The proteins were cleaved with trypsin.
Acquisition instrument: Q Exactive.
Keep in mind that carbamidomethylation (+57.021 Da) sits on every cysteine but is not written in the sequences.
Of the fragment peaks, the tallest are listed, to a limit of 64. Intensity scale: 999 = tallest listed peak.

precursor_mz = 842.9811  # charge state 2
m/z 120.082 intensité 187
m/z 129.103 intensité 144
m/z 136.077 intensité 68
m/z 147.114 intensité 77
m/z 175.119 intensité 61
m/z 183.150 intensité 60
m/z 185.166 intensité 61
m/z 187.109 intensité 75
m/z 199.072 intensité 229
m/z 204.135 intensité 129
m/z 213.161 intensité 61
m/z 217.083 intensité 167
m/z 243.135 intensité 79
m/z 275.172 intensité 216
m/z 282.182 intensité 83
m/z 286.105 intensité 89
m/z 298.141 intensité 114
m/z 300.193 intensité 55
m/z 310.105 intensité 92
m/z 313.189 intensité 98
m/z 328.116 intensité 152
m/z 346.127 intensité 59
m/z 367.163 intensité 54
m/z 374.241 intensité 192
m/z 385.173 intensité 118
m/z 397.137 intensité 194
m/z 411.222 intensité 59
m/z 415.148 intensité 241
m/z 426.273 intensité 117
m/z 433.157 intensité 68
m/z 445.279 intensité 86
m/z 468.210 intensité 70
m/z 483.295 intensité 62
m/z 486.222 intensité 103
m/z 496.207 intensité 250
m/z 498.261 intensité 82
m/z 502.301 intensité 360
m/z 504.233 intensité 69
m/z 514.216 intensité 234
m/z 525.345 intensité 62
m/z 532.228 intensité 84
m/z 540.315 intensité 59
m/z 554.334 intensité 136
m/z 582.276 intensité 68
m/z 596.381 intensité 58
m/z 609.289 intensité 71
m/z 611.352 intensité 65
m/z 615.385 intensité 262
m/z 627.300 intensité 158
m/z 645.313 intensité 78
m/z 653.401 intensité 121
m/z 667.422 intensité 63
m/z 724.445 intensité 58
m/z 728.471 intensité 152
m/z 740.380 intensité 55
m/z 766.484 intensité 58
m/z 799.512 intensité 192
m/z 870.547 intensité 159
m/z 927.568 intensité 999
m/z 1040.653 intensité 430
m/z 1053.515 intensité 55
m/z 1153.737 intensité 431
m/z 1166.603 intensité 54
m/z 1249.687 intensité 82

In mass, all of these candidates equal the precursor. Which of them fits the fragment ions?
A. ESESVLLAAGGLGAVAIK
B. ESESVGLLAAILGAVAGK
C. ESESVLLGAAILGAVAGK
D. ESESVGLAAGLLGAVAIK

Selected: C, ESESVLLGAAILGAVAGK.

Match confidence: high
Matched peaks: y1-H2O at 129.103; y1 at 147.114; int VL-CO at 185.166; y2-NH3 at 187.109; b2-H2O at 199.072; y2 at 204.135; int VL at 213.161; b2 at 217.083; y3 at 275.172; int SVL-H2O at 282.182; int SVL at 300.193; int LGAA at 313.189; b3-H2O at 328.116; b3 at 346.127; y4 at 374.241; b4-H2O at 415.148; b4 at 433.157; y5 at 445.279; y6 at 502.301; a5 at 504.233; b5-H2O at 514.216; b5 at 532.228; y7 at 615.385; b6-H2O at 627.300; b6 at 645.313; y8 at 728.471; b7-H2O at 740.380; y9 at 799.512; y10 at 870.547; y11 at 927.568; y12 at 1040.653; y13 at 1153.737